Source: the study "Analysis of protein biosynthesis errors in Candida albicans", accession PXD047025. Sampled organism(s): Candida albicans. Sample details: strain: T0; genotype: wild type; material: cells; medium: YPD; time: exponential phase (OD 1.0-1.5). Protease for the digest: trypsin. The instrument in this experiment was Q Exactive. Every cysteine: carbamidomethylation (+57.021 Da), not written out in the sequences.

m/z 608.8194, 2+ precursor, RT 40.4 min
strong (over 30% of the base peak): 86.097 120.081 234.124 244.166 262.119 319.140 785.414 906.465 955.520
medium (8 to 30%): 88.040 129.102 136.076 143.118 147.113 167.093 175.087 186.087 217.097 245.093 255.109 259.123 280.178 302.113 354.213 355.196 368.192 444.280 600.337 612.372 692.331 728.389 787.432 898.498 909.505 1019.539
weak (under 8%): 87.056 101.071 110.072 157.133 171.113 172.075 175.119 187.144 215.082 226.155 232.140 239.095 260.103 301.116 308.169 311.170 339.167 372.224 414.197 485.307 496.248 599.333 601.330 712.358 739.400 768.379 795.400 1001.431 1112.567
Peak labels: 147.113: y(1) | 244.166: y(2) | 372.224: y(3) | 485.307: y(4) | 600.337: y(5) | 728.389: y(6) | 785.414: y(7) | 898.498: y(8) | 955.520: y(9) | 262.119: b(2) | 319.140: b(3) | 129.102: y(1)-H2O | 226.155: y(2)-H2O | 354.213: y(3)-H2O | 355.196: y(3)-NH3 | 245.093: b(2)-NH3 | 302.113: b(3)-NH3 | 87.056: a(1) | 234.124: a(2) | 143.118: internal GI-CO | 171.113: internal GI | 186.087: internal GQ | 301.116: internal GQS[+27.9949] | 414.197: internal IGQS[+27.9949] | 86.097: immonium L/I | 101.071: immonium Q | 120.081: immonium F
Possible identities:
1) NFGIGQS[+27.9949]IQPK (0.90)
PTMs: formylation on S7
Chemical formula: C54H85N15O17
Matched intensity: 68%
Backbone bonds with an ion: 9 of 10
Neutral mass: 1215.624 Da